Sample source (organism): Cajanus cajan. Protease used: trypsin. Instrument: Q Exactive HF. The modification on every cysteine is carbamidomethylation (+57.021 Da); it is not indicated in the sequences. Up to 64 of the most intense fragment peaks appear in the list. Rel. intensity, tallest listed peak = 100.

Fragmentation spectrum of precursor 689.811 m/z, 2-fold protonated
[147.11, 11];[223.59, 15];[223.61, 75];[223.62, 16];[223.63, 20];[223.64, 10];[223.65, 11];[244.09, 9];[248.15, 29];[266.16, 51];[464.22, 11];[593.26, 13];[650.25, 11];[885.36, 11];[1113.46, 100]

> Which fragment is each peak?
m/z 1113.46: y9+
m/z 266.16: b2+
m/z 248.15: b2-H2O+
m/z 593.26: y5+
m/z 464.22: y4+
m/z 147.11: y1+
m/z 885.36: y7+
m/z 650.25: int. PMYEE

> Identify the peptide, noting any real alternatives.
HKPMYEEMGEK [0.99]

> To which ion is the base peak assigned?
The peak at m/z 1113.46 is y9+: the last 9 residues (PMYEEMGEK), charge 1+.